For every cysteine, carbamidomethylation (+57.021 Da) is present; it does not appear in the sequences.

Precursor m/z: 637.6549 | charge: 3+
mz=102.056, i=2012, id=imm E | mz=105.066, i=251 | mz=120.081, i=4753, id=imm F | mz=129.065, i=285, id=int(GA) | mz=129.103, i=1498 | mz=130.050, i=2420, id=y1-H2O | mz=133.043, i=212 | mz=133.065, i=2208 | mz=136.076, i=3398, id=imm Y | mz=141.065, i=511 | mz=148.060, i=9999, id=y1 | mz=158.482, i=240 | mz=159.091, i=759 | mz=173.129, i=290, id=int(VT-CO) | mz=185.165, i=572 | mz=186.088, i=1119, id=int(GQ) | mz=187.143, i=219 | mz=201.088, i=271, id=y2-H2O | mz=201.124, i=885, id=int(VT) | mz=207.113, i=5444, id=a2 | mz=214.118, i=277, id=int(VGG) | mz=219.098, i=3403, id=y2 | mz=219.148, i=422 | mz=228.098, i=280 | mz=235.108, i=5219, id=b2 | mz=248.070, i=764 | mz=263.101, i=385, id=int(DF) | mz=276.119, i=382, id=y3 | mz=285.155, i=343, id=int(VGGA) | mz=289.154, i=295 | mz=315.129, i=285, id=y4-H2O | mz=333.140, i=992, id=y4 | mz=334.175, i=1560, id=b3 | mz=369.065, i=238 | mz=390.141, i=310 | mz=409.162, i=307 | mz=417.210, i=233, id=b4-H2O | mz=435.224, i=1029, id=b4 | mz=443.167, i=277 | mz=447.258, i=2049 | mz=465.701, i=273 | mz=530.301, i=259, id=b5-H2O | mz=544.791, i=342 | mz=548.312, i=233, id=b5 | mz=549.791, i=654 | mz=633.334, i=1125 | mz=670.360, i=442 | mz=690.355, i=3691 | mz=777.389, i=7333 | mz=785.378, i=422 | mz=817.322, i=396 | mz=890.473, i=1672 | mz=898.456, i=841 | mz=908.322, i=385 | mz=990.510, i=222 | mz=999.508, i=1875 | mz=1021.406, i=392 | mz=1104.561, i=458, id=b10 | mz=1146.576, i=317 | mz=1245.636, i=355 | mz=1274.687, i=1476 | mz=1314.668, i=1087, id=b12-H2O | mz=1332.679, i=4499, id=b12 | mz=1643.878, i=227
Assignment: AYVTLKEGQNLDFVGGAE
Estimated probability: 0.99
Modifications: none
Chemical formula: C85H131N21O29
Precursor mass error: +0.4 ppm
Explained intensity: 60%
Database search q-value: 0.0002
Protein's organism: Escherichia coli
Observed mass: 1909.943 Da

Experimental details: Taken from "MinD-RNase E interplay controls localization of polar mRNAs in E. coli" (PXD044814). The sample originates from Escherichia coli. Experimental condition: strain: chi1488 (minicell-producing); material: minicells (cell poles); extract: anti-GFP pull-down of MS2-GFP-bound RNA, on-bead tryptic digest. Protein digestion was performed with trypsin. The data come from Q Exactive Plus. Fragment peaks have been charge-reduced to 1+ wherever their charge could be determined.